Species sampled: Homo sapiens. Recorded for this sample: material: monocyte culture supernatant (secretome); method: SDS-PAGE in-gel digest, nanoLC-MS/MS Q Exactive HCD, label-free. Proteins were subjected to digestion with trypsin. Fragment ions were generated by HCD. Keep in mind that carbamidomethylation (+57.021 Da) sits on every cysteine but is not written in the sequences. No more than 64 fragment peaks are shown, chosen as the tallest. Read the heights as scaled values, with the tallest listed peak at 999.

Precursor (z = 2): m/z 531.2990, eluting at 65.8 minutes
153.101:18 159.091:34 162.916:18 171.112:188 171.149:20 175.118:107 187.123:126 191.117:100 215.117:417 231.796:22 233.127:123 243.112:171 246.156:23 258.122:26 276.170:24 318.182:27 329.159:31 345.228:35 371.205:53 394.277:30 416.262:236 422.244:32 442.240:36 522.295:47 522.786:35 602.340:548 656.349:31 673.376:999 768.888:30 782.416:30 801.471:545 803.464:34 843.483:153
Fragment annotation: 175.12 [y1+]; 246.16 [y2+]; 416.26 [y4+]; 602.34 [y5+]; 673.38 [y6+]; 801.47 [y7+]; 656.35 [y6-NH3+]; 243.11 [b2-H2O+]; 371.21 [b3-H2O+]; 442.24 [b4-H2O+]; 233.13 [a2+]; 522.30 [prec-H2O++]; 522.79 [prec-NH3++]; 171.11 [int AV]; 258.12 [int AW]; 276.17 [int FK]; 329.16 [int AWA]; 159.09 [W immonium]
Possible peptides:
1) (+42.01)-AFKAWAVAR | 98%
Modified residues: acetylation on the N-terminus
Chemical formula: C51H76N14O11
Calculated mass: 1060.5818 Da
Share of listed intensity explained: 75%
Bonds covered: 6 of 8
Protein's organism: Homo sapiens
Observed mass: 1060.583 Da
Residues whose order the peaks leave open: A1-F2, A6-V7